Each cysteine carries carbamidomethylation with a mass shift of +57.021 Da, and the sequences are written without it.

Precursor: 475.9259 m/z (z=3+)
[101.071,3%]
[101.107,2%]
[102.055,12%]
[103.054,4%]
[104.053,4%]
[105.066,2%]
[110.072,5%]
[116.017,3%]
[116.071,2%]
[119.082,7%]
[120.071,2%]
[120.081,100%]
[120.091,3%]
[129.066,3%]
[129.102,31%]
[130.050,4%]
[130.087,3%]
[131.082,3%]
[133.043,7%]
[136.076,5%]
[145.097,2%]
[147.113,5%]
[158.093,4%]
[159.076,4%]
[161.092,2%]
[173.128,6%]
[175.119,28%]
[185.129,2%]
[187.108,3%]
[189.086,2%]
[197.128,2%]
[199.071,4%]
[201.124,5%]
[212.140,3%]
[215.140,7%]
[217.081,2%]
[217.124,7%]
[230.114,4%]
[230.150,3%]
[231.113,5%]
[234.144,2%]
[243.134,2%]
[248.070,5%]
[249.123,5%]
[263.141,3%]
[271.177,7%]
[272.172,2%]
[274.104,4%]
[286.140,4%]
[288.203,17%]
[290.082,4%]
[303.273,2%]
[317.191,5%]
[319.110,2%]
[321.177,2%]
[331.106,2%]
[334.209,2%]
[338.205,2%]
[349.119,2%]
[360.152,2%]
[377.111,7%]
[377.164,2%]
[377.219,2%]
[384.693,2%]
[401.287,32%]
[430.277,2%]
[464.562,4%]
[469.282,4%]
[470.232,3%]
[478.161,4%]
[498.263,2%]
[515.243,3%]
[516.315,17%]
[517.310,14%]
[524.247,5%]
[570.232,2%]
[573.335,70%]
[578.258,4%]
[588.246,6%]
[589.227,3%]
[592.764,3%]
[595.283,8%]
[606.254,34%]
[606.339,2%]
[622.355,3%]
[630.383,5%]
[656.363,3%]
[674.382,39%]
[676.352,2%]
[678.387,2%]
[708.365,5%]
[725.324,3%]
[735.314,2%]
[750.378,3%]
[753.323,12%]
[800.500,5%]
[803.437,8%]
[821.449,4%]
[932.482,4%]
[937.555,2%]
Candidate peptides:
1) TQMQHGLISIAAR (0.90)
Modified residues: none; Explained intensity: 11%; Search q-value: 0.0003; Protein's organism: Homo sapiens
Identified fragments:
mz,ion
175.119,y(1)
317.191,y(3)
430.277,y(4)
517.310,y(5)
800.500,y(8)
937.555,y(9)
469.282,y(9)^2+
230.114,b(2)
158.093,y(1)-NH3
101.071,imm Q
104.053,imm M
110.072,imm H
Probable co-eluting peptide: KTSCEFTGDILR [z=3] - b(2) 230.150, y(2) 288.203, y(3) 401.287, y(4) 516.315, y(5) 573.335, b(5) 606.254, y(6) 674.382, b(6) 753.323, y(7) 821.449

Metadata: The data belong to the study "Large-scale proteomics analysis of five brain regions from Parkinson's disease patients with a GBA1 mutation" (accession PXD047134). The sample analysed here came from Homo sapiens. Sample details: material: brain tissue; clinical group: idiopathic Parkinson's disease. Proteins were cut into peptides with trypsin. Instrument = Q Exactive HF; fragmentation = HCD.